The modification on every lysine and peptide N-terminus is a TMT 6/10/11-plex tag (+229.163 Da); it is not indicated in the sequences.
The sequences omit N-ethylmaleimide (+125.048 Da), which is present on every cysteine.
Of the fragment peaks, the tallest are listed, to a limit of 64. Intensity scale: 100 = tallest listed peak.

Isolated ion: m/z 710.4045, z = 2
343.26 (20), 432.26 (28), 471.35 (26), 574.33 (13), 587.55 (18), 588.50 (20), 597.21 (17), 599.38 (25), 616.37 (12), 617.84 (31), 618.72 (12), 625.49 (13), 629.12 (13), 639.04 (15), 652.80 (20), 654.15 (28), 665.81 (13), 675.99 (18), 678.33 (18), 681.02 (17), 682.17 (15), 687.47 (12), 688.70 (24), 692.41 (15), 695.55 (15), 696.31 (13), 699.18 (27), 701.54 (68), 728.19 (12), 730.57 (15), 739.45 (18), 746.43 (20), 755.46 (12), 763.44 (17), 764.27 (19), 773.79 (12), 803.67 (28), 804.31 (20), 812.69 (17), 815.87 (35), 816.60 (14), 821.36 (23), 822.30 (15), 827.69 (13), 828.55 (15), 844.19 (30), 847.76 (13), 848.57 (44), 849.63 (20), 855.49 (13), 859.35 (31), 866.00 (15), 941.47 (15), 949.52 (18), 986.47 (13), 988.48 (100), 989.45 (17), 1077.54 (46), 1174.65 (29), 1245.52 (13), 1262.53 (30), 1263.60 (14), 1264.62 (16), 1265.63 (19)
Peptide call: LQQFLEWAR (0.99)
Mods: only the fixed ones
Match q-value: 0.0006
From protein: Ras-associating and dilute domain-containing protein (Radil, Q69Z89)
Precursor neutral mass: 1418.794 Da
Residues the ladder does not order: A8-R9
Fragment annotation:
343.26 20 b1
432.26 28 y3
471.35 26 b2
574.33 13 unassigned
587.55 18 unassigned
588.50 20 unassigned
597.21 17 unassigned
599.38 25 b3
616.37 12 unassigned
617.84 31 unassigned
618.72 12 unassigned
625.49 13 unassigned
629.12 13 unassigned
639.04 15 unassigned
652.80 20 unassigned
654.15 28 unassigned
665.81 13 unassigned
675.99 18 unassigned
678.33 18 unassigned
681.02 17 unassigned
682.17 15 unassigned
687.47 12 unassigned
688.70 24 unassigned
692.41 15 unassigned
695.55 15 unassigned
696.31 13 unassigned
699.18 27 unassigned
701.54 68 precursor-H2O++
728.19 12 unassigned
730.57 15 unassigned
739.45 18 unassigned
746.43 20 b4
755.46 12 unassigned
763.44 17 unassigned
764.27 19 unassigned
773.79 12 unassigned
803.67 28 unassigned
804.31 20 unassigned
812.69 17 unassigned
815.87 35 unassigned
816.60 14 unassigned
821.36 23 y6
822.30 15 y6 isotope
827.69 13 unassigned
828.55 15 unassigned
844.19 30 unassigned
847.76 13 unassigned
848.57 44 unassigned
849.63 20 unassigned
855.49 13 unassigned
859.35 31 b5
866.00 15 unassigned
941.47 15 unassigned
949.52 18 y7
986.47 13 unassigned
988.48 100 b6
989.45 17 b6 isotope
1077.54 46 y8
1174.65 29 b7
1245.52 13 unassigned
1262.53 30 unassigned
1263.60 14 unassigned
1264.62 16 unassigned
1265.63 19 unassigned

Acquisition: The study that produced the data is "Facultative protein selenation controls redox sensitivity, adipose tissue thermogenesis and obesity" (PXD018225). The biological material was derived from Mus musculus. The digest was prepared with trypsin. Acquisition: CID on LTQ Orbitrap Velos. MS2 resolution: low (0.5 m/z tolerance).